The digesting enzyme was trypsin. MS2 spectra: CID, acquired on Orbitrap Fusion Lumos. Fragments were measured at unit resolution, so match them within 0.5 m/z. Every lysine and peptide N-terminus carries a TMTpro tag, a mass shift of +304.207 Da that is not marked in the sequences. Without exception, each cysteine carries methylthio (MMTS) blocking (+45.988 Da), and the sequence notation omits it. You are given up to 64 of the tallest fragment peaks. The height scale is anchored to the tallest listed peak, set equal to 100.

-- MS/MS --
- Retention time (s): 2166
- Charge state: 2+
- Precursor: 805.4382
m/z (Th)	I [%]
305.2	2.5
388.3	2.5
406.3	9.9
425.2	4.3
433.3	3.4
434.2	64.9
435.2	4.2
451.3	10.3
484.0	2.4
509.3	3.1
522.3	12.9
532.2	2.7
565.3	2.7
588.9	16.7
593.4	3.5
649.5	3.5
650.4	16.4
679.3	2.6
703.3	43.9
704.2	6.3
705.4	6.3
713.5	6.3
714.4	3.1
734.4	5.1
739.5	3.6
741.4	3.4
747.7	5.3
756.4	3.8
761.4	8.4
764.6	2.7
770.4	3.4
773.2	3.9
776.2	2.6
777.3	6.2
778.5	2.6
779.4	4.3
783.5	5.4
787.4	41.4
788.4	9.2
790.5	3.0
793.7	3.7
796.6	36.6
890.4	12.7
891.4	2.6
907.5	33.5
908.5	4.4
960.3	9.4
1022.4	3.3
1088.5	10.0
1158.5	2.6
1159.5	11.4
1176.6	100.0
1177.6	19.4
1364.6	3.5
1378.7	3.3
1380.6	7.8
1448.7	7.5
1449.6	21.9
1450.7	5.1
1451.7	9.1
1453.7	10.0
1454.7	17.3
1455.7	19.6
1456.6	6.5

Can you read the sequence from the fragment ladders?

The precursor at m/z 805.4382 with charge 2+ has a neutral mass of 1608.862 Da.

y ions: C-terminus first, starting mass water plus a proton (19.018):
y1 451.3: +432.3 = K(+304.21)
y2 522.3: +71.0 = A
y3 593.4: +71.1 = A
y4 650.4: +57.0 = G
y5 779.4: +129.0 = E
y6 907.5: +128.1 = Q
y? 1176.6: +269.1 = tentatively L/I + R, order unknown
From the last y ion up to MH+: 433.3 = E with the terminal +304.21

b-ion series, N-terminus onward, starting at 1.007 (a proton):
b1 434.2: +433.2 = E with the terminal +304.21
b? 703.3: +269.1 = tentatively L/I + R, order unknown
b? 960.3: +257.0 = tentatively A + W, or E + Q, or R + T, order unknown
b? 1088.5: +128.2 = tentatively Q, or A + G, order unknown
b? 1159.5: +71.0 = A
Remaining mass between the last b ion and MH+ - H2O: 432.4 = K(+304.21)

Sequence with mass gaps: E(269.1 Da)QEGAAK.

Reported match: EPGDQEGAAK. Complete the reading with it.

269.1 Da is PGD, whose residues add up to 269.101.
Peptide mass: 1608.860 Da (calculated).

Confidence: 99%
What each peak is: 1176.6 y9; 434.2 b1; 703.3 b4; 796.6 precursor-H2O(2+); 907.5 y6; 1177.6 y9 iso1; 588.9 y9(2+); 650.4 y4; 522.3 y2; 890.4 y6-NH3; 1159.5 b9; 451.3 y1; 1088.5 b8; 406.3 a1; 960.3 b6; 761.4 y5-H2O; 704.2 b4 iso1; 908.5 y6 iso1; 779.4 y5; 435.2 b1 iso1; 593.4 y3; 433.3 y1-H2O; 1158.5 y9-H2O; 891.4 y6-NH3 iso1